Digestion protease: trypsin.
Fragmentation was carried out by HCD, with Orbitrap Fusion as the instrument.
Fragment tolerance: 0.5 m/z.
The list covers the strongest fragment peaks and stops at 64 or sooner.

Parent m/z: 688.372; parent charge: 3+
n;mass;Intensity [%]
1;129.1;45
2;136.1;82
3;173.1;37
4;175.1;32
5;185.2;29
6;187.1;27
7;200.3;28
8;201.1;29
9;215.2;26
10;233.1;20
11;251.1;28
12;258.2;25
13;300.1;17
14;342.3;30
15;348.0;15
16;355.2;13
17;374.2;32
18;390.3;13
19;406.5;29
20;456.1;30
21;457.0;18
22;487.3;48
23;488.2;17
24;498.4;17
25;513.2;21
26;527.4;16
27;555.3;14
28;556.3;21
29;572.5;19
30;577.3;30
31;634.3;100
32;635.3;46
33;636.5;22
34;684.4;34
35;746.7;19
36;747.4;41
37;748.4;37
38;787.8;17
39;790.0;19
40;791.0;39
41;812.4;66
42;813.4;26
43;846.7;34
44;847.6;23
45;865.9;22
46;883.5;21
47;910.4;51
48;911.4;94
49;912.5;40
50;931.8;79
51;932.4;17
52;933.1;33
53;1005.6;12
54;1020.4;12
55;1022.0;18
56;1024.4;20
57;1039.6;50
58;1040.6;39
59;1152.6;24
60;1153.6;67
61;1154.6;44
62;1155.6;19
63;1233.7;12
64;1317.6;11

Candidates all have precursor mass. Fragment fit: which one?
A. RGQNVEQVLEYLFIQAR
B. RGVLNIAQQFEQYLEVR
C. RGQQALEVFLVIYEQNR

RGQNVEQVLEYLFIQAR, choice A.

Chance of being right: 99%
Assigned peaks:
175.1	y1
374.2	y3
487.3	y4
634.3	y5
747.4	y6
910.4	y7
1039.6	y8
1152.6	y9
555.3	b5
684.4	b6
812.4	b7
911.4	b8
1024.4	b9
513.2	b9++
1153.6	b10
1233.7	y10-H2O
129.1	a1
456.1	b4 or b8++
577.3	b10++ or y9++
136.1	immonium Y
488.2	y4 M+1
635.3	y5 M+1
813.4	b7 M+1
912.5	b8 M+1
1040.6	y8 M+1
1154.6	b10 M+1